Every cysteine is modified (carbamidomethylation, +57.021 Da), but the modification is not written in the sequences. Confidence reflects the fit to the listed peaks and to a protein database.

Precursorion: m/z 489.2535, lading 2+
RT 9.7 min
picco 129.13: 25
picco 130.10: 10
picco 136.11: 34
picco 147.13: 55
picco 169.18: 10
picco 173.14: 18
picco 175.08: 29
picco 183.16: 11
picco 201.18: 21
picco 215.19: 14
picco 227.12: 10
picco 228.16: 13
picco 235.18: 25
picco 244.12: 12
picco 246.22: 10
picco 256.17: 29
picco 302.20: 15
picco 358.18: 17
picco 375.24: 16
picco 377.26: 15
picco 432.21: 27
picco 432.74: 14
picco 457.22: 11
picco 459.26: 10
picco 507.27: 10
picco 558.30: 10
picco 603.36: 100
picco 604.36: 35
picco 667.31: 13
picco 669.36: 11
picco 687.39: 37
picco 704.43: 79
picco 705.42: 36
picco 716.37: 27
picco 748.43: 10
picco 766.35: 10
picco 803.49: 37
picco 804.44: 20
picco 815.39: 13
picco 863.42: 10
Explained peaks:
603.36 y_5
704.43 y_6
147.13 y_1 or a_2
803.49 y_7
687.39 y_6-NH3
705.42 y_6+i
604.36 y_5+i
256.17 b_3-H2O
175.08 b_2
129.13 y_1-H2O
804.44 y_7+i
375.24 b_4
377.26 y_3
302.20 y_5^2
228.16 y_2-H2O
246.22 y_2 or a_3
Rank 1: SSVTPEMVK
Probability: 0.99
Modifications: none
Elemental formula: C41H72N10O15S
Calculated mass: 976.4899 Da
Mass error: +2.6 ppm
Explained intensity: 61%
Bond coverage: 4 of 8
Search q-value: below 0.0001
Protein match: Geranylgeranylglyceryl phosphate synthase (Nmar_1795, A9A3Z1)
Position in protein: 183-191
Observed mass: 976.492 Da

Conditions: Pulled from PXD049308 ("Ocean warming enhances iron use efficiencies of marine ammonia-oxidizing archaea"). In terms of species, the sample is from Nitrosopumilus maritimus SCM1. Recorded for this sample: strain: SCM1; material: whole cells; medium: trace metal clean medium with 1 mM ammonia. Proteolytic enzyme: trypsin. Mass spectrometer used: Orbitrap Fusion. MS2 resolution: low (0.5 m/z tolerance).